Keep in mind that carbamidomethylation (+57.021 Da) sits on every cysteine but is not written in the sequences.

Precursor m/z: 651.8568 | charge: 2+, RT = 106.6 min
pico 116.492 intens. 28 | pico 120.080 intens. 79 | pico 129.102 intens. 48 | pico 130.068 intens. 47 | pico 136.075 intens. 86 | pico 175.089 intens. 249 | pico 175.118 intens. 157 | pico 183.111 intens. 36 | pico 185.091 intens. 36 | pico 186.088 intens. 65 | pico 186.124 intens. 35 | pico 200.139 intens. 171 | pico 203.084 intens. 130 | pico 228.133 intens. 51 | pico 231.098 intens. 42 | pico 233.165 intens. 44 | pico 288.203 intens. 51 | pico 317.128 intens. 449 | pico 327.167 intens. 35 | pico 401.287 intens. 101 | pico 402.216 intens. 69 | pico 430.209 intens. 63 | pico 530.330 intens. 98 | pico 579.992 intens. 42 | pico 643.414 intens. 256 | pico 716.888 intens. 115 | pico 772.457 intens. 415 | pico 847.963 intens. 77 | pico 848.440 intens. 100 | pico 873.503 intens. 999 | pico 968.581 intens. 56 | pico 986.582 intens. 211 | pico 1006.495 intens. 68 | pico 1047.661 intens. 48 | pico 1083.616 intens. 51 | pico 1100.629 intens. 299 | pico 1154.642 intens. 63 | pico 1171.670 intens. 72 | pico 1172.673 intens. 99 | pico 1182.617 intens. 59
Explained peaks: y1 +R (175.118), y2 +I (288.203), y3 +L (401.287), y4 +E (530.330), y5 +L (643.414), y6 +E (772.457), y7 +T (873.503), y8 +L (986.582), y9 +N (1100.629), y10 +A (1171.670), b2 +MA (203.084), b3 +N (317.128), b4 +L (430.209), y8-H2O (968.581), y10-NH3 (1154.642), a2 (175.089), a4 (402.216), int. AN (186.088), int. NL-CO (200.139), int. NL (228.133), int. TE (231.098), y10 13C (1172.673)
First choice: MANLTELELIR
ID confidence: 0.99
Also possible: none close
Chemical formula: C56H99N15O18S
Theoretical neutral mass: 1301.7013 Da
Error: -1.7 ppm
Bond coverage: 10 of 10
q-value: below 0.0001
Measured neutral mass: 1301.699 Da
Stretches of unproven order: none

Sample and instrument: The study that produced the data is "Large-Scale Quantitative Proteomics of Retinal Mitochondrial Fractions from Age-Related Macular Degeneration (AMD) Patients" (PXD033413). Sample species: Homo sapiens. Sample conditions: material: retinal pigment epithelium, organelle-enriched fraction; clinical group: early AMD (Minnesota Grading System stage 2). Digestion enzyme: trypsin. Spectrometer: Orbitrap Fusion Lumos.